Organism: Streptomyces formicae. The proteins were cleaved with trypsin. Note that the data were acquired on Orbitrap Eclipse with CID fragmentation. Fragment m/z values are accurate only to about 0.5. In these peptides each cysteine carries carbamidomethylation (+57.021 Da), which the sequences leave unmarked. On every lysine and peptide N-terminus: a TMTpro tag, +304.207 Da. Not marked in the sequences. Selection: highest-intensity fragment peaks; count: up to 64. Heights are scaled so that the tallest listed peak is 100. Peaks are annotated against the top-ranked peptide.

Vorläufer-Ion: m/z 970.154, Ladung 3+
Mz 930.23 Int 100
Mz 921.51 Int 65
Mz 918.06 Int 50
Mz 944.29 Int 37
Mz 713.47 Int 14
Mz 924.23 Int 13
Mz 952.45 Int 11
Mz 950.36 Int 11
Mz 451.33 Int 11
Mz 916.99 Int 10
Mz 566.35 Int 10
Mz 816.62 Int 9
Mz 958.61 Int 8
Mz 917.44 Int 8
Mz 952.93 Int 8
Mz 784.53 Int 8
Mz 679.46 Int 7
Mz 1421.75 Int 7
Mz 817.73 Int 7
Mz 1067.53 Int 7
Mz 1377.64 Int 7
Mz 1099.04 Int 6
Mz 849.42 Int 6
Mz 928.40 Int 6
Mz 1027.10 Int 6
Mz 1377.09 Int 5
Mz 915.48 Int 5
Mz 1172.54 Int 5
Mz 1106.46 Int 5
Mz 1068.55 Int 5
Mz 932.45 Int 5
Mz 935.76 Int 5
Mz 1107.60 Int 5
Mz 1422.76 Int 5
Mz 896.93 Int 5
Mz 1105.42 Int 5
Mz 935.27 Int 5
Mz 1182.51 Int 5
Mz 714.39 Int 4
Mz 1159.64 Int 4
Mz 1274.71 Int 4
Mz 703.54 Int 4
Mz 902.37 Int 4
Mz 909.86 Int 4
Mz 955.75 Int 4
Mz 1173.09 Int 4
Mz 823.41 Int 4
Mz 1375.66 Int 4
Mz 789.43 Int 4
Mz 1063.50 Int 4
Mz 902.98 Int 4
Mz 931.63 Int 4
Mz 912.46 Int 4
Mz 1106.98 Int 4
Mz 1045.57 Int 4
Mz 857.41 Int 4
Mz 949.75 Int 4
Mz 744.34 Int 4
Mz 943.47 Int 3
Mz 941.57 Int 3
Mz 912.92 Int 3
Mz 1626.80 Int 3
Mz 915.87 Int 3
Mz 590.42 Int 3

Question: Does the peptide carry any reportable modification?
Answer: Yes. Present: oxidation on M12.

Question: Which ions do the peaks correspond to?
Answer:
| m/z | ion |
|---|---|
| 451.33 | y1 |
| 566.35 | y2 |
| 590.42 | b3 |
| 703.54 | b4 |
| 713.47 | y3 |
| 714.39 | y3 M+1 |
| 744.34 | y11++ |
| 784.53 | y4 |
| 816.62 | b5 |
| 921.51 | b14++ |
| 924.23 | y14-NH3++ |
| 932.45 | y14++ |
| 950.36 | b15++ |
| 1045.57 | b7 |
| 1067.53 | y7 |
| 1068.55 | y7 M+1 |
| 1159.64 | b8 |
| 1182.51 | y8 |
| 1274.71 | b9 |
| 1421.75 | b10 |
| 1422.76 | b10 M+1 |

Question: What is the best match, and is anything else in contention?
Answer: TLALINDNDFGM(+15.99)TDGPEAFDK
Chance of being right: 0.99
Lower-ranked matches: none

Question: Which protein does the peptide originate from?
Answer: Phytase-like domain-containing protein (KY5_0552, A0A291Q1F8), residues 413 to 433.

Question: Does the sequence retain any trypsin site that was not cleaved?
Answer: No, none.

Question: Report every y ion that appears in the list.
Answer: y1, y2, y3, y4, y7, y8, y11 and y14.

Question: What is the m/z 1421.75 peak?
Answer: At m/z 1421.75 the ion is b10, which denotes the first 10 residues (TLALINDNDF), charge 1+.